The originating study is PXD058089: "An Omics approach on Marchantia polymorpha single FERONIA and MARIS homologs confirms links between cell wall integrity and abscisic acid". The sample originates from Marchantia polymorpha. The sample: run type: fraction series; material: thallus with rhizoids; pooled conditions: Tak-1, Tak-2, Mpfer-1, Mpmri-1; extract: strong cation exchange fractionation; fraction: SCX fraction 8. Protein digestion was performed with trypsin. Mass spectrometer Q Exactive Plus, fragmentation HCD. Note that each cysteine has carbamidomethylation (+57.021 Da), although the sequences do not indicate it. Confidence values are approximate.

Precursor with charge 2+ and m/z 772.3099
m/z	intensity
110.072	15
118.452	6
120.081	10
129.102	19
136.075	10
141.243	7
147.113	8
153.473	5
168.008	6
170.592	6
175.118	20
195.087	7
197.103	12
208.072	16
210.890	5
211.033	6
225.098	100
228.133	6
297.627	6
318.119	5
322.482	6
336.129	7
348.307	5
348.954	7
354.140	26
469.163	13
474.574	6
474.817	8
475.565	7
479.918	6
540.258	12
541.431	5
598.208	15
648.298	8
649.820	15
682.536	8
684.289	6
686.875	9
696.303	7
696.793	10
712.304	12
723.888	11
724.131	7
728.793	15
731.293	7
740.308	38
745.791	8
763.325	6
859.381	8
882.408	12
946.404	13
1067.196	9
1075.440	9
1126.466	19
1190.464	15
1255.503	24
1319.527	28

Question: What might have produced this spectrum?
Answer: SHEDESFGDFAM(+15.99)R [99%]

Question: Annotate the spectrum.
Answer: 110.072 imm H, 120.081 imm F, 175.118 y1, 197.103 a2, 225.098 b2, 336.129 b3-H2O, 354.140 b3, 469.163 b4, 540.258 y4, 598.208 b5, 696.793 y12-CH4SO++, 712.304 y6, 728.793 y12++, 740.308 p-CH4SO++, 859.381 y7, 882.408 y8-CH4SO, 946.404 y8, 1075.440 y9, 1190.464 y10, 1319.527 y11

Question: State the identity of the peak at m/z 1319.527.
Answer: The peak at m/z 1319.527 is y11: the last 11 residues (EDESFGDFAMR), charge 1+.

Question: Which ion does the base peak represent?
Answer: You are looking at b2 at m/z 225.098, which corresponds to the first 2 residues (SH), charge 1+.

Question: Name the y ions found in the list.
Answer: y1, y4, y6, y7, y8, y9, y10, y11 and y12.